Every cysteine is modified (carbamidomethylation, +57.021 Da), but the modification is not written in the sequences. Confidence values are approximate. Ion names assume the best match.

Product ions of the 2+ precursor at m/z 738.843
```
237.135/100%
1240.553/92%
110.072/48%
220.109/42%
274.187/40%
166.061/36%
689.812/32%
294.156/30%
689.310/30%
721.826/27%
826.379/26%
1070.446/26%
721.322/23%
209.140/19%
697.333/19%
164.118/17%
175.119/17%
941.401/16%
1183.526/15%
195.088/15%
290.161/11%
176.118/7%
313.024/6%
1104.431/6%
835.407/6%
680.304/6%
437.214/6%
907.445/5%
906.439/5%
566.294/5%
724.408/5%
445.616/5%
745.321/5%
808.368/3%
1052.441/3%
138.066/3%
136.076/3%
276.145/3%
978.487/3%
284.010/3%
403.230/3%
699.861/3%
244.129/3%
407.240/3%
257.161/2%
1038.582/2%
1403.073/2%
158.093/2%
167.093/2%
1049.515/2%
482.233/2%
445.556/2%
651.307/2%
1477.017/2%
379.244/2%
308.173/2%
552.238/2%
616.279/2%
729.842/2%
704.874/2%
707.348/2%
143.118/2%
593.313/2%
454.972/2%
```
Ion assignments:
y1+	175.12
y2+	274.19
y3+	403.23
y4+	566.29
y5+	697.33
y6+	826.38
y7+	941.40
y8+	1070.45
y9+	1183.53
y10+	1240.55
y11++	689.31
b2+	237.14
b3+	294.16
b4+	407.24
b6+	651.31
y1-NH3+	158.09
y2-NH3+	257.16
y5-NH3+	680.30
y6-H2O+	808.37
y8-H2O+	1052.44
b3-H2O+	276.15
a2+	209.14
a4+	379.24
precursor-H2O++	729.84
int(HG-CO)	167.09
int(HG)	195.09
int(HGL)	308.17
int(HGLE)	437.21
immonium H	110.07
immonium Y	136.08
y11++ M+1	689.81
ID: VHGLEDEMYEVR (99%)
Mods: none
Molecular formula: C63H97N17O22S
Monoisotopic mass: 1475.6715 Da
Matched intensity: 70%
Species: Homo sapiens
Observed mass: 1475.671 Da
Stretches of unproven order: none

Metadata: The sample was obtained from Homo sapiens. MS2 fragmentation method: HCD.